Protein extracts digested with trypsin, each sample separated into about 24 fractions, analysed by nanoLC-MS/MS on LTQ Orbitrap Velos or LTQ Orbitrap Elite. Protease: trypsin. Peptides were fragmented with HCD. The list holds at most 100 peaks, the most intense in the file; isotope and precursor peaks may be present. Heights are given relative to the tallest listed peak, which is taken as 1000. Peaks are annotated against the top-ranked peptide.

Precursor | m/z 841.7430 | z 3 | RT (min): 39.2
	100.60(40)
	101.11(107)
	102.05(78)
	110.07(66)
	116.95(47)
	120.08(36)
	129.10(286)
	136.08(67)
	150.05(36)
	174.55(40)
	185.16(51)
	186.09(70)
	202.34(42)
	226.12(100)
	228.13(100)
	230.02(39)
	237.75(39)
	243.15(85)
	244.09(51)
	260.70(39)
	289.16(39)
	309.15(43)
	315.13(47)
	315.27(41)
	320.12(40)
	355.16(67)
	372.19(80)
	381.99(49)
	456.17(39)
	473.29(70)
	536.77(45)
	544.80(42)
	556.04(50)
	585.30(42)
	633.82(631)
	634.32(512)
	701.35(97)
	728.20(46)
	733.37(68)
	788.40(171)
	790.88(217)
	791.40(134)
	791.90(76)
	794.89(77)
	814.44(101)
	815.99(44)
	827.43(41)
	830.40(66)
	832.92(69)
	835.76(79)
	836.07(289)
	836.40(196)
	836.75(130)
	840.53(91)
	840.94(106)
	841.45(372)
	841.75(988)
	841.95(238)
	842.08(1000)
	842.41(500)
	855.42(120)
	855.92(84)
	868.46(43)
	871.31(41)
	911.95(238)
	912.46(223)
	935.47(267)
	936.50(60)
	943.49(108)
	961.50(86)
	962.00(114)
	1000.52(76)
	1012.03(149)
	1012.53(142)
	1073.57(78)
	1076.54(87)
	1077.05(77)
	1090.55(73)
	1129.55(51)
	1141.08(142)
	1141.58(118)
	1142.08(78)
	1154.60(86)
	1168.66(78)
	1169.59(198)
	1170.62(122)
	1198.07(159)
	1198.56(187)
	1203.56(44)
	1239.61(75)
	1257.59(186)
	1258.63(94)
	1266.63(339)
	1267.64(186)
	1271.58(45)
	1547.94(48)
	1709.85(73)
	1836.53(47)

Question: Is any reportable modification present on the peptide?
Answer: None to report.

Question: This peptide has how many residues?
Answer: 22 amino acid residues.

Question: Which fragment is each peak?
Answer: 289.16 = y3 +GGR; 473.29 = y5 +AL; 788.40 = y7 +WE; 935.47 = y8 +F; 536.77 = y9++ +H; 1169.59 = y10 +P; 585.30 = y10++; 1266.63 = y11 +P; 633.82 = y11++; 790.88 = y14++ +GQE; 855.42 = y15++ +E; 911.95 = y16++ +L; 961.50 = y17++ +V; 1012.03 = y18++ +T; 1076.54 = y19++ +E; 1198.07 = y21++ +NE; 243.15 = b2 +KN; 372.19 = b3 +E; 701.35 = b6 +ETV; 814.44 = b7 +L; 943.49 = b8 +E; 1257.59 = b11 +GQE; 794.89 = b14++ +PPH; 226.12 = b2-NH3; 355.16 = b3-NH3; 1239.61 = b11-H2O; 101.11 = a1; 835.76 = parent-H2O+++; 836.07 = parent-NH3+++; 841.75 = parent+++; 186.09 = internal-GQ; 228.13 = internal-LGG; 244.09 = internal-NE; 315.13 = internal-EGQ; 102.05 = imm E; 110.07 = imm H; 120.08 = imm F; 634.32 = y11++ 13C; 836.40 = parent-NH3+++ 13C; 842.08 = parent+++ 13C; 842.41 = parent+++ 13C2; 855.92 = y15++ 13C; 912.46 = y16++ 13C; 962.00 = y17++ 13C; 1012.53 = y18++ 13C; 1077.05 = y19++ 13C; 1267.64 = y11 13C

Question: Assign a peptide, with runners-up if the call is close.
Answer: KNEETVLEGQEPPHFWEALGGR
Match probability: 99%
Also possible: none found

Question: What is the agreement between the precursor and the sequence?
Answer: Taking 841.7469 as the calculated m/z, the error equals -4.7 ppm.

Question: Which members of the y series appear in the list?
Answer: y3, y5, y7, y8, y9, y10, y11, y14, y15, y16, y17, y18, y19 and y21.